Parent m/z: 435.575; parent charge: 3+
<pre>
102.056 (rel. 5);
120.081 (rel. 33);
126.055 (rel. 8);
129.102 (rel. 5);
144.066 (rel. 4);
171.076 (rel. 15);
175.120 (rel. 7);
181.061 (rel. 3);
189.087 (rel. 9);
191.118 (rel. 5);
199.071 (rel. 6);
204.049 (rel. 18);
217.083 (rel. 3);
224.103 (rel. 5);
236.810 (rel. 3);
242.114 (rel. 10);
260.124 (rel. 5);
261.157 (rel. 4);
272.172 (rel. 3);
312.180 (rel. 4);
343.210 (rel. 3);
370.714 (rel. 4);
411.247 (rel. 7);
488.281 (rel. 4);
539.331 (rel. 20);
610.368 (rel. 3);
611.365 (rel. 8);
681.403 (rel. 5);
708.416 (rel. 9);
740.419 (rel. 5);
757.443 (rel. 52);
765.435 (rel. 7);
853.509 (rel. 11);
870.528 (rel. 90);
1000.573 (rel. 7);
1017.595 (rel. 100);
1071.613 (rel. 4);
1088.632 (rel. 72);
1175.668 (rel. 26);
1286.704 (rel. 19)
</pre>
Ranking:
* ESAFLSKRNPR: 0.99
Intensity explained: 73%
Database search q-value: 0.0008
Species: Homo sapiens
Order not shown by the fragments: S6-N9
What each peak is:
175.120: y1+
272.172: y2+
757.443: y6+
870.528: y7+
1017.595: y8+
1088.632: y9+
1175.668: y10+
217.083: b2+
740.419: y6-NH3+
370.714: y6-NH3++
853.509: y7-NH3+
1000.573: y8-NH3+
1071.613: y9-NH3+
199.071: b2-H2O+
102.056: a1+
189.087: a2+
260.124: a3+
120.081: imm F

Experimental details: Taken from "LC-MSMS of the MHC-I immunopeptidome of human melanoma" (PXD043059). Organism: Homo sapiens. Experimental condition: extract: MHC class I immunoprecipitated peptides. Peptides analyzed as is, no protease digest. Data acquired on orbitrap.